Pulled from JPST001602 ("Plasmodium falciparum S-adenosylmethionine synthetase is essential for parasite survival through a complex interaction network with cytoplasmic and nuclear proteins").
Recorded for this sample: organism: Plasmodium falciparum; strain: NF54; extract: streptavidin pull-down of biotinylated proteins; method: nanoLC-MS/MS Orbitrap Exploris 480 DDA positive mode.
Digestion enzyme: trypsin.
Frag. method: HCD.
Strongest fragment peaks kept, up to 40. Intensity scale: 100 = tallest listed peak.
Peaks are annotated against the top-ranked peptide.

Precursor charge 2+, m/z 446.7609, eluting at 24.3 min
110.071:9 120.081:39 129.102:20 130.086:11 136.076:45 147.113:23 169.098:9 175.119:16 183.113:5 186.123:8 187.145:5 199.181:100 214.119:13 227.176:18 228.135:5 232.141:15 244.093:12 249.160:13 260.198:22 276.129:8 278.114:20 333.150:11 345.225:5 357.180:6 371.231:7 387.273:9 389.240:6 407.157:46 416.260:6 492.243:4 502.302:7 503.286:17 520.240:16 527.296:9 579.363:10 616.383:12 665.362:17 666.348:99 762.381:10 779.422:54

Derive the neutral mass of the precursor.
The expression (m/z − 1.00728) × 2 evaluates to 891.507 Da.

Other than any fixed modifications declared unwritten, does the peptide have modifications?
No, there is none to report.

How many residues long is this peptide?
Its length is 7 residues.

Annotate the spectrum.
* 147.113 = y(1) +K
* 260.198 = y(2) +I
* 389.240 = y(3) +E
* 503.286 = y(4) +N
* 666.348 = y(5) +Y
* 227.176 = b(2) +LL
* 129.102 = y(1)-H2O
* 130.086 = y(1)-NH3
* 371.231 = y(3)-H2O
* 199.181 = a(2)
* 244.093 = internal NE
* 278.114 = internal YN
* 357.180 = internal NEI
* 407.157 = internal YNE
* 520.240 = internal LYNE
* 136.076 = immonium Y

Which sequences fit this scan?
LLYNEIK
Assignment confidence: very likely
Other candidates: ILYNELK - long shot
The sequence fits with Ile and with Leu.

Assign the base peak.
The peak at m/z 199.181 is assigned to a(2), which represents the first 2 residues (LL), charge 1+, minus CO.

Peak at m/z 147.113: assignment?
It is y(1) at m/z 147.113: the last residue (K), charge 1+.